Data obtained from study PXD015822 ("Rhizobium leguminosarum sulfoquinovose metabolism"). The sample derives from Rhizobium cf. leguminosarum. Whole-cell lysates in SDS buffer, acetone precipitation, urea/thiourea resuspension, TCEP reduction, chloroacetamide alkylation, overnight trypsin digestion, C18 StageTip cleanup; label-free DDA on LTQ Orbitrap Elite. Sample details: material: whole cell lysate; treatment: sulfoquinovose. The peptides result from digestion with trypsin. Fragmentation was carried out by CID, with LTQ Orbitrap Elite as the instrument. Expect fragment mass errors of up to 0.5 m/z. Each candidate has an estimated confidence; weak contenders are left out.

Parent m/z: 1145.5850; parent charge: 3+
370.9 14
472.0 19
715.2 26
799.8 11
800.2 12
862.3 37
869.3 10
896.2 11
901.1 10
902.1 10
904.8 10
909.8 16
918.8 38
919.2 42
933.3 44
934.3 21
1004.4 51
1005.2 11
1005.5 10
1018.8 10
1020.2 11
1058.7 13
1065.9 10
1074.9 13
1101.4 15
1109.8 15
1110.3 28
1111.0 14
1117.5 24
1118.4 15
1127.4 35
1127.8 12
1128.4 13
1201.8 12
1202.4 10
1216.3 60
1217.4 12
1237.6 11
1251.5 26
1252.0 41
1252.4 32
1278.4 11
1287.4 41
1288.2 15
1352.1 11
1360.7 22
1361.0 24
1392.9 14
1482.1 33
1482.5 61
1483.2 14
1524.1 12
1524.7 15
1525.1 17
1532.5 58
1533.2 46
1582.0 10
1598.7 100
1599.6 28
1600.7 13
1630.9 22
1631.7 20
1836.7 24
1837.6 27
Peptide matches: {"FPHLPAEIDGSQMQDAVPTLAVLAAFNETPVR": "possible", "FPHLPAEIDGSQMQDAVPTIAVLAAFNETPVR": "unlikely"}
Neutral mass: 3433.733 Da
What each peak is, assuming the first: 472.0 y4; 715.2 y6; 799.8 y15++; 862.3 y7; 869.3 b16++; 909.8 b17-H2O++; 919.2 b17++; 933.3 y8; 934.3 y8 iso1; 1004.4 y9; 1005.2 y9 iso1; 1065.9 b20-NH3++ or b20-H2O++; 1074.9 b20++; 1101.4 b21-NH3++ or b21-H2O++; 1110.3 b21++; 1117.5 y10; 1118.4 y10 iso1; 1216.3 b23++ or y11; 1252.0 b24++; 1287.4 y12 or b25++; 1361.0 b26++; 1482.5 b28++; 1524.1 b29-NH3++ or b29-H2O++; 1532.5 b29++; 1598.7 y15; 1599.6 y15 iso1; 1630.9 b31++; 1836.7 b17; 1837.6 b17 iso1